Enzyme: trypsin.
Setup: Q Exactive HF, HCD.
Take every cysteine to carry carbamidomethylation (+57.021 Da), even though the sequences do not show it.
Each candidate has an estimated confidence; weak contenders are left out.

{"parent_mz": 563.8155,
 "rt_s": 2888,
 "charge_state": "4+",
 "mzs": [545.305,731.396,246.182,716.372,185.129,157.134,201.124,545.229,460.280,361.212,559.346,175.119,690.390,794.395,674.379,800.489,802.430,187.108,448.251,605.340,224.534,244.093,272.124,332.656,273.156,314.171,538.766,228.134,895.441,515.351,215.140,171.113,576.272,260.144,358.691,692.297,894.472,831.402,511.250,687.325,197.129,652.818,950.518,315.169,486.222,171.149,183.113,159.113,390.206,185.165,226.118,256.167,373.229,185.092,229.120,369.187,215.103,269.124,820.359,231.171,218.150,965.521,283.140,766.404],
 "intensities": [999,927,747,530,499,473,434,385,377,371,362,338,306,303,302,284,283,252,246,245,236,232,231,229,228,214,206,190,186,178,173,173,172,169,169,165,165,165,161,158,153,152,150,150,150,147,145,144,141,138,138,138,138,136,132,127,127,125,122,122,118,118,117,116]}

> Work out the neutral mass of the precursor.
2251.233 Da [(m/z − 1.00728) × 4].

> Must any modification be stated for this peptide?
No, none.

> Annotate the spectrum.
228.134 (GLG internal) | 244.093 (AGD internal) | 246.182 (y2) | 260.144 (b2) | 272.124 (GDV internal) | 314.171 (DVV internal) | 315.169 (SGLG internal) | 361.212 (y3) | 373.229 (b3) | 460.280 (y4) | 559.346 (y5) | 605.340 (b11^2) | 674.379 (y6) | 690.390 (b13^2) | 731.396 (y7) | 802.430 (y8)

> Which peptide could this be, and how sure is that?
MKIILTHEVSGLGAAGDVVDVK 0.99